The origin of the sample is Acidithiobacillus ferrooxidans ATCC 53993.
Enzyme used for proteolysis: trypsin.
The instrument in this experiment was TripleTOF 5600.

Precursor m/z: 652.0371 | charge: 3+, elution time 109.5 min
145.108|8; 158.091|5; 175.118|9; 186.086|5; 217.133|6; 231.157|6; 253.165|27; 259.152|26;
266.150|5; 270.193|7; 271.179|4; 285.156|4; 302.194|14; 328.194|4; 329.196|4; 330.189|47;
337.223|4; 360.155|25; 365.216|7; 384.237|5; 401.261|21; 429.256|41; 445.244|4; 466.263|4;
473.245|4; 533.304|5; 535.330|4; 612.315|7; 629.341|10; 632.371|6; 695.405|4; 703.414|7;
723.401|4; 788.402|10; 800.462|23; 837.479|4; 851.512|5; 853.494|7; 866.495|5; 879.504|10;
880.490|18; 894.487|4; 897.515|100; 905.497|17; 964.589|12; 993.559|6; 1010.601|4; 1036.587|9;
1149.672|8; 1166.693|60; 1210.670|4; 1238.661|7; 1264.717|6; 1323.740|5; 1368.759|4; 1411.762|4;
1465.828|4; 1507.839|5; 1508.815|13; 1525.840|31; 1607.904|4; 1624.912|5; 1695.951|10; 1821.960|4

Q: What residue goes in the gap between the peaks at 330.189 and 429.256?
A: Difference 99.067, in line with valine (V) (residue mass 99.068).

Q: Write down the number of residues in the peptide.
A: 17 amino acid residues.

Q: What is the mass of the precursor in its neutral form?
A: Neutral mass: 1953.089 Da; formula: (m/z − 1.00728) × 3.

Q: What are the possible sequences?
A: [iTRAQ4plex]-NAVPFDIRPPAVTSGIR
Confidence in the match: firm, 99%
Alternatives: nothing close

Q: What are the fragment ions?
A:
y1	175.118
y5	533.304
y6	632.371
y7	703.414
y8	800.462
y9	897.515
y11	1166.693
y14	1525.840
y15	1624.912
y16	1695.951
b1	259.152
b2	330.189
b3	429.256
b6	788.402
y1-NH3	158.091
y2-H2O	270.193
y2-NH3	271.179
y3-NH3	328.194
y9-H2O	879.504
y9-NH3	880.490
y10-NH3	1036.587
y11-NH3	1149.672
y13-NH3	1411.762
y14-H2O	1507.839
y14-NH3	1508.815
a1	231.157
a2	302.194
a3	401.261
int. PPA	266.150
int. PFD	360.155
int. PPAV	365.216
int. PPAVT	466.263
int. PFDIR	629.341
intact tag	145.108

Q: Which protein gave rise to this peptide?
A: Serine hydroxymethyltransferase (glyA, B5ELV3), residues 344 to 360.

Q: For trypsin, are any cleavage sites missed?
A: None were missed.